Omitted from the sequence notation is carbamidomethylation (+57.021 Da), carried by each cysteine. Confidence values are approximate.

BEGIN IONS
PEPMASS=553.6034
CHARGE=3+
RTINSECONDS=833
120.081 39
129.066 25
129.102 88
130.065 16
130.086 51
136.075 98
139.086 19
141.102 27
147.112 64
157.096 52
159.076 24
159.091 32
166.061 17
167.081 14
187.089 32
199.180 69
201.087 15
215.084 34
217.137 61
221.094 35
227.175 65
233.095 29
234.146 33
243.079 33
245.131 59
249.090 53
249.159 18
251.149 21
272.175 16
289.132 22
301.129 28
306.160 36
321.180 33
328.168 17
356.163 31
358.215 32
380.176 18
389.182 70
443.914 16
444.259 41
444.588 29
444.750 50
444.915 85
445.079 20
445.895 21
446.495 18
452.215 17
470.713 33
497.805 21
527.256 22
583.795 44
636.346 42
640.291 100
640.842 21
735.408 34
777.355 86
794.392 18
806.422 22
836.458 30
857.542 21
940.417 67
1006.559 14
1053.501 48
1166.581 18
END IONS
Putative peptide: MTM[Oxidation]LLLYHSTMSSK [leaning, 80%]; else M[Oxidation]TMLLLYHSTMSSK [doubtful, 20%]
The site of the modification is ambiguous.
Protein match: Nuclear mitotic apparatus protein 1 (NUMA1, Q14980); Position in protein: 98-111; Organism: Homo sapiens
Annotation, taking the likeliest candidate: y1-H2O (129.10) | y1-NH3 (130.09) | Imm-Y (136.08) | y1 (147.11) | b2-H2O (215.08) | b2 (233.10) | y2 (234.15) | y3 (321.18) | y7-H2O 2+ (380.18) | y7 2+ (389.18) | y4 (452.22) | y8 2+ (470.71) | y9 2+ (527.26) | y10 2+ (583.80) | y6 (640.29) | y7 (777.36) | y8 (940.42) | y9 (1053.50) | y10 (1166.58)

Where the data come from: Organism of origin: Homo sapiens. Experimental condition: strain: 786-O; material: cell lysate immunoprecipitate; health: clear cell renal cell carcinoma; treatment: MG132; time: 6 h; extract: anti-WRNIP1 immunoprecipitation. Peptides were generated by digestion with trypsin. Instrument: Q Exactive HF (fragmentation by HCD).